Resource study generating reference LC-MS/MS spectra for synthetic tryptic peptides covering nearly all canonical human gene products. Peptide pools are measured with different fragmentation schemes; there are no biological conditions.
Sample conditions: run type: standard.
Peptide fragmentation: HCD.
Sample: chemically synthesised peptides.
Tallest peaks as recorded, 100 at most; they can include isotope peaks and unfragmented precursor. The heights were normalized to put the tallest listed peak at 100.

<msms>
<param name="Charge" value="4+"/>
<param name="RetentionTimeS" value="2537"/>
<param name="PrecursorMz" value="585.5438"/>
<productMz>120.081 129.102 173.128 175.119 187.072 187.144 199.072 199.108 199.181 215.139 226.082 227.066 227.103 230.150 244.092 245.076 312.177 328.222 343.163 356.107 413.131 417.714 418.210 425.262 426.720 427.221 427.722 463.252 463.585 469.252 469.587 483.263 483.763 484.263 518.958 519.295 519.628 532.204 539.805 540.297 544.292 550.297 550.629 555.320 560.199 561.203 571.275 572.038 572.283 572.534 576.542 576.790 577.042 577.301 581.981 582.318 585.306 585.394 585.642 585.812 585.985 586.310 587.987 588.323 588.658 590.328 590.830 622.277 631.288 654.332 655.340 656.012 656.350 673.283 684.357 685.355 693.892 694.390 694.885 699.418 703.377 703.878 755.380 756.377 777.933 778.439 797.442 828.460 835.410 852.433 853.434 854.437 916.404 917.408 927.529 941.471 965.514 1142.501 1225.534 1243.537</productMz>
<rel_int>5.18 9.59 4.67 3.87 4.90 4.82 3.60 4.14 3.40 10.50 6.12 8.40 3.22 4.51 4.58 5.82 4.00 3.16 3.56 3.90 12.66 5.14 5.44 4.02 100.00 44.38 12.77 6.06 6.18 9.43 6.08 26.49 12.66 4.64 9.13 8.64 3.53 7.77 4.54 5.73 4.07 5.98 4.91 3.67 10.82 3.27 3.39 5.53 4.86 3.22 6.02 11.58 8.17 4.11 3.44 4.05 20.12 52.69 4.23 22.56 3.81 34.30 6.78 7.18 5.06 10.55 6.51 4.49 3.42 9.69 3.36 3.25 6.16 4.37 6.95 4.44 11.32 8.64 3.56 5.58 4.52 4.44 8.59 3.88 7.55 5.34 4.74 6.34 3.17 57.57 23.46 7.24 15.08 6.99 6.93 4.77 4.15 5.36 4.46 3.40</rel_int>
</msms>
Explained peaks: y(1) (175.119); y(2) (312.177); y(3) (425.262); y(4) (540.297); y(5) (654.332); y(6) (755.380); y(7) (852.433); y(7)²⁺ (426.720); y(8) (965.514); y(8)²⁺ (483.263); y(9)²⁺ (539.805); y(10)²⁺ (590.328); y(12)²⁺ (703.377); y(12)³⁺ (469.252); y(14)³⁺ (550.297); y(15)³⁺ (587.987); y(17)³⁺ (656.012); b(2) (245.076); b(11)²⁺ (631.288); y(7)-NH3 (835.410); y(7)-H2O²⁺ (417.714); y(7)-NH3²⁺ (418.210); b(2)-H2O (227.066); b(3)-H2O (356.107); b(4)-H2O (413.131); b(5)-H2O (560.199); b(6)-H2O (673.283); b(8)-H2O (916.404); b(10)-H2O (1142.501); b(11)-H2O (1243.537); b(11)-H2O²⁺ (622.277); int EG (187.072); int TL-CO (187.144); int PT (199.108); int TL (215.139); int PE (227.103); int TLL (328.222); int NDI (343.163); imm(F) (120.081); y(7)²⁺ M+1 (427.221); y(7)²⁺ M+2 (427.722); y(12)³⁺ M+1 (469.587); y(8)²⁺ M+1 (483.763); y(8)²⁺ M+2 (484.263); y(14)³⁺ M+1 (550.629); b(5)-H2O M+1 (561.203); y(15)³⁺ M+1 (588.323); y(15)³⁺ M+2 (588.658); y(10)²⁺ M+1 (590.830); y(5) M+1 (655.340); y(17)³⁺ M+1 (656.350); y(12)²⁺ M+1 (703.878); y(6) M+1 (756.377); y(7) M+1 (853.434); y(7) M+2 (854.437); b(8)-H2O M+1 (917.408)
Match: EDEGFIKDPETLLPTNDIHR
Assignment confidence: 0.99
Formula: C102H159N27O36 | Explained intensity: 61% | Measured neutral mass: 2338.146 Da | Order not fixed by the main ion series: E1-D2, G4-F5, K7-D8, P9-E10